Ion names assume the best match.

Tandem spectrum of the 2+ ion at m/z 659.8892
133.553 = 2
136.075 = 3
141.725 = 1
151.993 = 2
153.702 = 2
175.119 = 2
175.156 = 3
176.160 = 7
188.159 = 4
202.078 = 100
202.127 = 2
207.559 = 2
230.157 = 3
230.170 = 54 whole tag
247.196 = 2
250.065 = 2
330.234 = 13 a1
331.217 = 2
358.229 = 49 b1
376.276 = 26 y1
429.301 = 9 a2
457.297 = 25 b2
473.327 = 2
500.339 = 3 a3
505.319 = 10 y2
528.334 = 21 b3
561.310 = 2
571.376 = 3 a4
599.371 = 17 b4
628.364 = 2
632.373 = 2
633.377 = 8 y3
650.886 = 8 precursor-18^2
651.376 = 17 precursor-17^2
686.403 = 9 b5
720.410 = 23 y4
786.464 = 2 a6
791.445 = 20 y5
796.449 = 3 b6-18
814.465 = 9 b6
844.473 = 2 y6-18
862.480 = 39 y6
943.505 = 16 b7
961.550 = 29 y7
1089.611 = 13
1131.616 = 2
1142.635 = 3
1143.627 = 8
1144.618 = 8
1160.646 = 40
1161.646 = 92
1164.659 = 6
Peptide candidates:
1) [TMT6plex]-QVAASQEK[TMT6plex] | 99%
Modifications: a TMT 6/10/11-plex tag on the N-terminus and a TMT 6/10/11-plex tag on K8
Chemical formula: C51[13C]8H101N13[15N]2O18
Precursor mass error: -1.5 ppm
Share of listed intensity explained: 57%
Bond coverage: 7 of 7
Neutral mass: 1317.764 Da
Order taken from the database: none

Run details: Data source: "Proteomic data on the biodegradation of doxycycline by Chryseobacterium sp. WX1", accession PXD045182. Sample source (organism): Chryseobacterium sp. P567. Sample details: strain: WX1; material: cells; time: 24 h; medium: doxycycline degradation medium. The protease used was trypsin. Acquired on Orbitrap Exploris 480 with HCD.